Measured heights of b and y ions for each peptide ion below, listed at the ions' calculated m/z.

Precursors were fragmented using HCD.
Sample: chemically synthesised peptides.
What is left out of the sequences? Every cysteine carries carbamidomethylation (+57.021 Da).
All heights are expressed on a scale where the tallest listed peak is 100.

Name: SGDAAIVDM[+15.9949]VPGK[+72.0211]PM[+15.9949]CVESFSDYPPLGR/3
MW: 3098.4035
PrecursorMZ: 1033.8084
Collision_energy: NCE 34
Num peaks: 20
145.061 5 b2
175.119 31 y1
232.140 18 y2
260.088 10 b3
331.125 10 b4
402.162 47 b5
442.277 26 y4
515.246 20 b6
539.330 100 y5
614.314 12 b7
702.393 76 y6
729.341 5 b8
817.420 15 y7
876.377 19 b9
904.452 29 y8
975.445 16 b10
1051.521 18 y9
1138.553 31 y10
1267.595 35 y11
1366.664 12 y12

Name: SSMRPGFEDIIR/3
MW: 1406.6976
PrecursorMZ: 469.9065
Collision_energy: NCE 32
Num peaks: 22
175.071 34 b2
175.119 35 y1
231.610 9 b4++
258.661 1 y4++
288.203 19 y2
308.647 1 b6++
323.182 1 y5++
382.181 1 b7++
401.287 26 y3
462.213 15 b4
473.753 7 y8++
516.314 27 y4
551.804 18 y9++
559.266 1 b5
616.287 10 b6
617.324 100 y10++
645.357 18 y5
660.840 56 y11++
763.356 14 b7
849.446 8 y7
946.499 14 y8
1007.425 1 b9

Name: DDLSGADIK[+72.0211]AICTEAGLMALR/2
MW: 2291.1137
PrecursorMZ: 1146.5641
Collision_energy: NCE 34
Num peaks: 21
175.119 84 y1
231.061 27 b2
288.203 40 y2
344.145 55 b3
359.240 45 y3
431.177 65 b4
488.199 12 b5
490.281 58 y4
559.236 49 b6
603.365 19 y5
660.386 65 y6
674.263 71 b7
731.423 100 y7
787.347 35 b8
816.875 9 b15++
860.466 42 y8
961.514 82 y9
987.463 18 b9
1058.500 22 b10
1618.865 10 y14
1861.951 11 y17

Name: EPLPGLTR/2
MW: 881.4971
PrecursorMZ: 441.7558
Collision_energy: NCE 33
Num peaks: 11
175.119 10 y1
227.103 3 b2
272.166 54 y5++
276.167 8 y2
328.708 1 y6++
340.187 1 b3
389.251 6 y3
446.272 41 y4
543.325 100 y5
656.409 13 y6
753.462 1 y7

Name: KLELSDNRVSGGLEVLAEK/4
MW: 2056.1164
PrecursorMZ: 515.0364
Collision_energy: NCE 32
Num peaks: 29
147.113 78 y1
230.642 12 y4++
242.186 6 b2
276.155 19 y2
280.176 15 y5++
347.193 63 y3
457.253 7 b13+++
460.277 99 y4
496.267 25 y14+++
528.296 6 b9++
533.290 1 b15+++
551.311 1 y11++
559.345 67 y5
571.345 3 b5
600.323 2 b11++
628.833 100 b12++
685.375 85 b13++
686.372 28 b6
686.383 28 y13++
688.388 30 y6
743.897 6 y14++
749.897 66 b14++
799.431 14 b15++
800.415 1 b7
801.472 3 y7
858.493 3 y8
956.516 1 b8
1002.547 1 y10
1498.786 3 b14

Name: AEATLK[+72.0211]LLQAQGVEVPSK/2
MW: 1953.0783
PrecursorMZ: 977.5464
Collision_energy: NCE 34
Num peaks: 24
147.113 18 y1
201.087 13 b2
234.145 17 y2
272.124 9 b3
331.198 100 y3
373.172 10 b4
430.266 17 y4
486.256 6 b5
559.309 8 y5
658.377 4 y6
686.372 10 b6
715.398 13 y7
799.456 8 b7
843.457 6 y8
912.540 4 b8
914.494 17 y9
1040.599 2 b9
1042.553 13 y10
1111.636 3 b10
1155.637 24 y11
1268.721 18 y12
1296.716 2 b12
1468.837 8 y13
1581.921 2 y14

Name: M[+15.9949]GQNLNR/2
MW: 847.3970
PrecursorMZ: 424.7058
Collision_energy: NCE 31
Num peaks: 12
175.119 53 y1
205.064 31 b2
289.162 74 y2
322.677 1 y5++
333.123 22 b3
402.246 40 y3
447.166 5 b4
516.289 100 y4
560.250 1 b5
644.347 41 y5
674.293 1 b6
701.369 53 y6

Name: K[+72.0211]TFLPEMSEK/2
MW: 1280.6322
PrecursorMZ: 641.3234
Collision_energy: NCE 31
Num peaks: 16
147.113 61 y1
276.155 5 y2
302.171 46 b2
330.192 2 b5++
360.665 2 y6++
363.187 17 y3
449.239 43 b3
490.742 10 y8++
494.228 17 y4
562.324 1 b4
720.323 100 y6
833.407 34 y7
919.459 4 b7
980.476 45 y8
1006.491 7 b8
1081.523 10 y9

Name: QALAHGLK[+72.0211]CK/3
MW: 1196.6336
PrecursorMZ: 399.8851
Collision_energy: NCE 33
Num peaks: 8
147.113 100 y1
200.103 9 b2
407.716 39 y6++
507.260 13 y3
521.283 22 b5
620.344 13 y4
677.365 72 y5
691.389 27 b7

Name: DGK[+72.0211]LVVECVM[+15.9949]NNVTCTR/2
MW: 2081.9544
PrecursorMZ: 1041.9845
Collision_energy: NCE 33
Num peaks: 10
173.056 1 b2
175.119 9 y1
276.167 5 y2
373.172 100 b3
486.256 28 b4
585.324 13 b5
684.393 3 b6
813.435 1 b7
904.405 1 b15++
1447.656 1 b12

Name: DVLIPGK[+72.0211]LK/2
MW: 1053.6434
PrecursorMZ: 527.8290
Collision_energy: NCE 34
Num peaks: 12
147.113 3 y1
215.103 50 b2
260.197 1 y2
307.697 11 y5++
328.187 32 b3
364.239 1 y6++
441.271 1 b4
460.313 3 y3
517.334 5 y4
614.387 100 y5
727.471 15 y6
840.555 10 y7

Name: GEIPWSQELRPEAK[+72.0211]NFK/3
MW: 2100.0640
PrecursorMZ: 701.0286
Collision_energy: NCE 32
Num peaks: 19
147.113 30 y1
187.071 64 b2
294.181 16 y2
300.155 15 b3
397.208 19 b4
408.224 25 y3
531.291 8 y8++
608.340 8 y4
716.383 30 y11++
759.899 100 y12++
798.378 4 b7
852.939 58 y13++
901.465 82 y14++
904.452 2 b15++
905.473 19 y7
958.007 10 y15++
1174.658 1 y9
1431.759 3 y11
1518.791 2 y12

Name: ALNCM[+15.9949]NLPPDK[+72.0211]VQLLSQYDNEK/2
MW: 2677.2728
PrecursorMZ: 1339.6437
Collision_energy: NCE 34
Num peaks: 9
147.113 30 y1
299.171 22 b3
390.198 38 y3
505.225 29 y4
883.379 54 y7
923.465 25 y15++
996.463 48 y8
1109.547 40 y9
1845.923 100 y15

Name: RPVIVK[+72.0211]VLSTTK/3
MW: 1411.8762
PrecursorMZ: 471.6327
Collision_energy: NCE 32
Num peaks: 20
147.113 100 y1
248.160 31 y2
254.161 32 b2
324.700 6 y6++
349.208 30 y3
353.230 46 b3
383.253 54 b6++
424.758 19 y7++
432.787 12 b7++
436.240 93 y4
466.314 85 b4
474.292 14 y8++
489.329 7 b8++
549.324 90 y5
565.382 45 b5
648.393 73 y6
765.498 56 b6
848.509 36 y7
864.567 19 b7
947.577 18 y8